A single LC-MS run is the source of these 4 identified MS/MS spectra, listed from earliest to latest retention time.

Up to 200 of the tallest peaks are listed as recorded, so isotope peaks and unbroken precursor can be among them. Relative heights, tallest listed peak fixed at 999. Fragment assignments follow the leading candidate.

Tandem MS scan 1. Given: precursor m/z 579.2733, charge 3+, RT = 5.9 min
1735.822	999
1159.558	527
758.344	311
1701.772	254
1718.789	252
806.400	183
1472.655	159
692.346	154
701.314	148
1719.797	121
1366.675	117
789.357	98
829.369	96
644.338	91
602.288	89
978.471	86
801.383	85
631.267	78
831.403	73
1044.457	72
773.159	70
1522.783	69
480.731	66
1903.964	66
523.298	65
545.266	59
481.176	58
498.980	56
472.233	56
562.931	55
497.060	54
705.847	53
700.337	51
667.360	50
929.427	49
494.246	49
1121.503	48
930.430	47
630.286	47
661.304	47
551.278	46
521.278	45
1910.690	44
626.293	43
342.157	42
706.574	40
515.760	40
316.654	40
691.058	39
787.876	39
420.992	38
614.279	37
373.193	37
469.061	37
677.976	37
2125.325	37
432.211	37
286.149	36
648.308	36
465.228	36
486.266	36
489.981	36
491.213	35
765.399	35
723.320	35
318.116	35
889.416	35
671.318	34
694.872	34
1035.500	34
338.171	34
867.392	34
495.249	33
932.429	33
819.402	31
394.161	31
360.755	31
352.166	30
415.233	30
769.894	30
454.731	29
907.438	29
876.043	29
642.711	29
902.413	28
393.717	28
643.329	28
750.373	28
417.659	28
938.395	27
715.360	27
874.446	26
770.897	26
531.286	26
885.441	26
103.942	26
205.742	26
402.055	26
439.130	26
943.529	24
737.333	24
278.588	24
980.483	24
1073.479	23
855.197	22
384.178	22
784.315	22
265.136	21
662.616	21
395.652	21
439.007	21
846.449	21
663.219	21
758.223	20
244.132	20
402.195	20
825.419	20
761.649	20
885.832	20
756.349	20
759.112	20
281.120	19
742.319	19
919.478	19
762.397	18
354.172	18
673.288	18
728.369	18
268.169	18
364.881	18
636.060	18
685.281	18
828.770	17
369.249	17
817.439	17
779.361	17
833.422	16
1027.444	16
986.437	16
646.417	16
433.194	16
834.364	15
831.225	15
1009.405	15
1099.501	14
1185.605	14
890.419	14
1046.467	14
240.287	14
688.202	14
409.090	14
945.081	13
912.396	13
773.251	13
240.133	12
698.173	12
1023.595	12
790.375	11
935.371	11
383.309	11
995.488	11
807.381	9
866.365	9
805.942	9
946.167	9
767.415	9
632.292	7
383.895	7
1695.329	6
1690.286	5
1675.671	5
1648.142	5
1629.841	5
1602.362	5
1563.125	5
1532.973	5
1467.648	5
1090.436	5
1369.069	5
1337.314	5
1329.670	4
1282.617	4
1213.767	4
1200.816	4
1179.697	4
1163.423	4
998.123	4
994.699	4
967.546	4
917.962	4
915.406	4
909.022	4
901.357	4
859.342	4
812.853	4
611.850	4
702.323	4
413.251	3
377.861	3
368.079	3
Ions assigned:
  338.17 y7-NH3++
  342.16 b6-H2O++
  480.73 y10-H2O++
  545.27 y12-NH3++
  630.29 b5
  661.30 y14++
  692.35 y7
  701.31 b6
  702.32 b6 13C
  758.34 b7
  789.36 y8-NH3
  806.40 y8
  829.37 b8
  889.42 y9-H2O
  890.42 y9-H2O 13C
  907.44 y9
  912.40 b9-H2O
  978.47 y10
  1027.44 b10-NH3
  1035.50 y11
  1044.46 b10
Putative peptide: [+42.0106]-SERQSAGATNGKDKTSG 0.90

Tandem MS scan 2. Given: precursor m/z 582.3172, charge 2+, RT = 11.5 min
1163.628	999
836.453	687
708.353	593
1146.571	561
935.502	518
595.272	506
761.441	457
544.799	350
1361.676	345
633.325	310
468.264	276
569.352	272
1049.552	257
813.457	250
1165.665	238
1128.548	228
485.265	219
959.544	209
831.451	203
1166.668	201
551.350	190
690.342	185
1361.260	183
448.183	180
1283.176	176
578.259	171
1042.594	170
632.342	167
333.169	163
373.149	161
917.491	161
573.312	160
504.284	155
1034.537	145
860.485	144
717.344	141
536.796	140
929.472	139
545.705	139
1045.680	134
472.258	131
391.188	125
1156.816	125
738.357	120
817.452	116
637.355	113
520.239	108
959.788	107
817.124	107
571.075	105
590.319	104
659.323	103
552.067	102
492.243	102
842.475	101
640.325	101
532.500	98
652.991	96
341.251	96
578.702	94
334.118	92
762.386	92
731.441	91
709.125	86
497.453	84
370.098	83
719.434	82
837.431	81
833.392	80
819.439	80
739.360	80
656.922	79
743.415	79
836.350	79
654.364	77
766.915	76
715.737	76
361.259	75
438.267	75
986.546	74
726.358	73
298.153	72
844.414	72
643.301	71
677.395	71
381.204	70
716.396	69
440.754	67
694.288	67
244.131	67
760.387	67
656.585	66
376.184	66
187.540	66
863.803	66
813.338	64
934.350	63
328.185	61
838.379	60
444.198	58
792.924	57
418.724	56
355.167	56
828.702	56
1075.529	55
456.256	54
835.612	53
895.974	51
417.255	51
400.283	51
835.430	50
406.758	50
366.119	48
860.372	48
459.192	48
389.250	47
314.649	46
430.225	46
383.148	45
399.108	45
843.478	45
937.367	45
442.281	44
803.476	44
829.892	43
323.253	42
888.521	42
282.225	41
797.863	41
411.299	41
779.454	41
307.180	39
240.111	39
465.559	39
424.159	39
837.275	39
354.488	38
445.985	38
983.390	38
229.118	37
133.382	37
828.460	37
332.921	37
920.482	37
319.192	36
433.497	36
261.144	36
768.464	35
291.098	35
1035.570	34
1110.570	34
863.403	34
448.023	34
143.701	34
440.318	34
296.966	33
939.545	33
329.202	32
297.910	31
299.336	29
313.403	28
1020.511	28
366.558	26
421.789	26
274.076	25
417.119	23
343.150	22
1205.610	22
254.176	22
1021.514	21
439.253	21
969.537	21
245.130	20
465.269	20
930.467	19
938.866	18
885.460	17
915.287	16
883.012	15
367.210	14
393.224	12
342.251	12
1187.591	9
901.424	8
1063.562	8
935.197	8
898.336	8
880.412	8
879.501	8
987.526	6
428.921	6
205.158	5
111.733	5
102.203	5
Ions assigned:
  229.12 b2
  328.19 b3
  333.17 y3
  341.25 VKI internal
  342.25 VKI internal 13C
  376.18 IFD internal
  389.25 KIF internal
  418.72 y7++
  438.27 b4-H2O
  439.25 b4-NH3
  440.32 VVKI internal
  468.26 y8++
  520.24 FDKE internal
  544.80 b9++
  551.35 b5-H2O
  569.35 b5
  573.31 p-H2O++
  595.27 y5
  690.34 y6-H2O
  708.35 y6
  813.46 b7-H2O
  819.44 y7-NH3
  831.45 b7
  836.45 y7
  917.49 y8-H2O
  935.50 y8
  959.54 b8
  1163.63 p
Putative peptide: EVVKIFDKEG 0.98

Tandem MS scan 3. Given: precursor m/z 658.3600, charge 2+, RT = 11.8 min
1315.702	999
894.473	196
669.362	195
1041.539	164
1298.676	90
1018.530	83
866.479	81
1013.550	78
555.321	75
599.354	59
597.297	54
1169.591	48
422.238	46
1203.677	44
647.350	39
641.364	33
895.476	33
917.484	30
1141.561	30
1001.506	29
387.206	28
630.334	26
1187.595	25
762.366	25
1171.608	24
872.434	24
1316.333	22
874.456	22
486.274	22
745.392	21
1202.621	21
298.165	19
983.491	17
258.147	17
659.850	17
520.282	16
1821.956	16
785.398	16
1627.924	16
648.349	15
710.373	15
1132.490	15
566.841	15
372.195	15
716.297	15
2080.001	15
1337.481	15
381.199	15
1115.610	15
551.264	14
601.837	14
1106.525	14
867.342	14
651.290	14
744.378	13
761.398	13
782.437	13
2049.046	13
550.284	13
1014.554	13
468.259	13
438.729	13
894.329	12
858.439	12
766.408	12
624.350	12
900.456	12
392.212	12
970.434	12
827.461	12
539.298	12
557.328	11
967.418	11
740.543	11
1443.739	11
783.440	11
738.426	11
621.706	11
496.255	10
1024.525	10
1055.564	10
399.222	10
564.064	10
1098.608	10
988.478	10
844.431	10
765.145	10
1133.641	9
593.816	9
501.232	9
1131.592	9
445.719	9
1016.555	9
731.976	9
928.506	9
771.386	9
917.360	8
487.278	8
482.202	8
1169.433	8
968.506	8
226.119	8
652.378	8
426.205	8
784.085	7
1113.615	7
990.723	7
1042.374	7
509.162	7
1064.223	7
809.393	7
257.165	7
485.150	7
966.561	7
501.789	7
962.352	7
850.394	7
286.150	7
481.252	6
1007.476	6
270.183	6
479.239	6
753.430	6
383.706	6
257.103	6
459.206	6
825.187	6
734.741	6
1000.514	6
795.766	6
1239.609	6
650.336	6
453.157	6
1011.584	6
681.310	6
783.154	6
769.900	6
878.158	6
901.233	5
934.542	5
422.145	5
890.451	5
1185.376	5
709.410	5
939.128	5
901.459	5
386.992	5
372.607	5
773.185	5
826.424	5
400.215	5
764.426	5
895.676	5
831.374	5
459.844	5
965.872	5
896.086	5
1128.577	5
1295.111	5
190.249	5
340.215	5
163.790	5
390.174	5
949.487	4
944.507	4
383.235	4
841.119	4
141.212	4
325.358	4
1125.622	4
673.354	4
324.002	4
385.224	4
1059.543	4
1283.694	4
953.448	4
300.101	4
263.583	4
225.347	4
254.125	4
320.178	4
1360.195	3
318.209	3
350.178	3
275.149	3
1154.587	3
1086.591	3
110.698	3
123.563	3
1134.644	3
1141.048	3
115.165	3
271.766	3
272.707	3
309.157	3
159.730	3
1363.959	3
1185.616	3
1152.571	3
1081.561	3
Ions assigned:
  258.15 y2-NH3
  270.18 a3
  372.20 TRN internal
  381.20 y6++
  383.71 b7++
  399.22 b4
  422.24 y3
  438.73 b8-H2O++
  550.28 y4
  555.32 b5
  601.84 y10++
  630.33 y5-NH3
  641.36 a6
  647.35 y5
  648.35 y5 13C
  669.36 b6
  744.38 y6-NH3
  761.40 y6
  766.41 b7
  866.48 a8
  894.47 b8
  895.48 b8 13C
  900.46 y7-NH3
  901.46 y7-NH3 13C
  917.48 y7
  1000.51 y8-H2O
  1001.51 y8-NH3
  1013.55 a9
  1014.55 a9 13C
  1018.53 y8
  1024.53 b9-NH3
  1041.54 b9
  1113.62 y9-H2O
  1152.57 b10-NH3
  1169.59 b10
  1185.62 y10-NH3
  1315.70 p
Putative peptide: [+42.0106]-AALTRNPQFQK 0.99

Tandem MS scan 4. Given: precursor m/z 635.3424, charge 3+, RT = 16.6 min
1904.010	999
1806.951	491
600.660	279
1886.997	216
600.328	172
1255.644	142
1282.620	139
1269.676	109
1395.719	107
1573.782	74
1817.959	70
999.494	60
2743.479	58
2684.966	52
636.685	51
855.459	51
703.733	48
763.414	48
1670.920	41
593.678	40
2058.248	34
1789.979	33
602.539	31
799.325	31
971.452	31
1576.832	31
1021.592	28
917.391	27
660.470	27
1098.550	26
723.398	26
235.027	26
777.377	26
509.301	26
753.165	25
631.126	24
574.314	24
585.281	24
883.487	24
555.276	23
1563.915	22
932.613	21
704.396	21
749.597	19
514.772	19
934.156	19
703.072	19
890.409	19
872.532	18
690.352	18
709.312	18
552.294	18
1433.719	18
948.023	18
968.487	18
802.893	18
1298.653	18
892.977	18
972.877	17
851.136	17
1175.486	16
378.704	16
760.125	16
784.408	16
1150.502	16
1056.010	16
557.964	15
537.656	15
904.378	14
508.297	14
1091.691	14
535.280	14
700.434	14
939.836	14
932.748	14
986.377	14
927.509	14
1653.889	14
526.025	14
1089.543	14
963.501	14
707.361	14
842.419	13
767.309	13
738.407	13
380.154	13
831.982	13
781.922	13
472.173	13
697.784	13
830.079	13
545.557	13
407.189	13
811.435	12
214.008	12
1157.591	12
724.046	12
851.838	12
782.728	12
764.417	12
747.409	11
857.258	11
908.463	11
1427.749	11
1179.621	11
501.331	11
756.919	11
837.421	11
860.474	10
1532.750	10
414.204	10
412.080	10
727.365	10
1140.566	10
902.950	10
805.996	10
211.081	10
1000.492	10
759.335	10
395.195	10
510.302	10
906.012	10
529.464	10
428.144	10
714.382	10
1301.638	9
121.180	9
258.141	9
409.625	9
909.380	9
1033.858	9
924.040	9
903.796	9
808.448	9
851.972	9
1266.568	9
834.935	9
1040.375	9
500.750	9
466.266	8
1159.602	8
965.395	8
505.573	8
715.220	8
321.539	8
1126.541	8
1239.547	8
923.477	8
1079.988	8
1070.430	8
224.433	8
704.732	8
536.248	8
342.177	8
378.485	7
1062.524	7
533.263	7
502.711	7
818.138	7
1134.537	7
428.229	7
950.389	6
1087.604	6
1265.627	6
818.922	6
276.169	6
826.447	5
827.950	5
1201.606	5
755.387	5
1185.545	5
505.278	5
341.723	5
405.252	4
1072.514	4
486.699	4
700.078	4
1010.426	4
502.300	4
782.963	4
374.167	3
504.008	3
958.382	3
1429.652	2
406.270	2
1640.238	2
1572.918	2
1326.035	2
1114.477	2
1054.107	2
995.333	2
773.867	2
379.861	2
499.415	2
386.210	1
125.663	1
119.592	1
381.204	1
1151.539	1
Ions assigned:
  342.18 b3
  381.20 y3
  509.30 y4
  510.30 y4 13C
  552.29 y9-H2O++
  781.92 y13++
  837.42 b8-NH3
  855.46 y14++
  968.49 b9
  1282.62 b11
  1395.72 b12
  1806.95 y15
  1904.01 p
Putative peptide: PPFEVRGANQWIKFKS 0.85

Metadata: Species: Mus musculus. Neuropeptides in the extracellular space of mouse primary somatosensory cortex were sampled in vivo with a membrane-free silicon nanodialysis probe and analysed by LC-MS (DDA-PASEF discovery, PRM-PASEF targeted). Somatosensory cortex tissue extracts were analysed by DDA to build a spectral library and to compare peptides with local mRNA expression. No enzymatic digestion preceded the measurement of these peptides. The mass spectrometer used for acquisition was timsTOF Pro.